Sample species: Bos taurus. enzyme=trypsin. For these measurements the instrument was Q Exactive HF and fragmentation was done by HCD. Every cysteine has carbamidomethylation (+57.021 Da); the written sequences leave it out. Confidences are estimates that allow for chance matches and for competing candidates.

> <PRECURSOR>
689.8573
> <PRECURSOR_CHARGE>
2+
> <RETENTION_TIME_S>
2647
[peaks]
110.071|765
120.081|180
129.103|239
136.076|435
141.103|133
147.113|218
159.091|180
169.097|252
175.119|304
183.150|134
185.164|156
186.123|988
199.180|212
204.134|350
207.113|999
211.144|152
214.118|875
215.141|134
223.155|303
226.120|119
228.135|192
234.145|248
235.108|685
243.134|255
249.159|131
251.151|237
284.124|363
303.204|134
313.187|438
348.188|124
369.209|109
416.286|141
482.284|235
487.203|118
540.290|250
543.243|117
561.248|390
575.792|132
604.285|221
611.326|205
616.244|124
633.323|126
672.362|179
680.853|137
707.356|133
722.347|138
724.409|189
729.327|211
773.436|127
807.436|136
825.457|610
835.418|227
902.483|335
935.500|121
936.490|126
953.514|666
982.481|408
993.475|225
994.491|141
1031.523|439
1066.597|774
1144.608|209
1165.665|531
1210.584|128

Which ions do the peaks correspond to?
y1-H2O+ = 129.10, immonium Y = 136.08, y1+ = 147.11, y2-H2O+ = 186.12, y2+ = 204.13, a2+ = 207.11, b2+ = 235.11, y3+ = 303.20, b3+ = 348.19, y4+ = 416.29, int IEED = 487.20, prec-H2O++ = 680.85, y7+ = 773.44, y8+ = 902.48, y9+ = 1031.52, y10+ = 1144.61

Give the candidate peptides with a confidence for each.
AYIEEDLELVGK (0.99)

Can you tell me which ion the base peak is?
The peak at m/z 207.113 is a2+: the first 2 residues (AY), charge 1+, minus CO.

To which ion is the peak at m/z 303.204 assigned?
m/z 303.204 represents y3+, namely the last 3 residues (VGK), charge 1+.

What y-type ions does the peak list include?
y1, y2, y3, y4, y7, y8, y9 and y10.

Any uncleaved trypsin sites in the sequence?
Count: 0.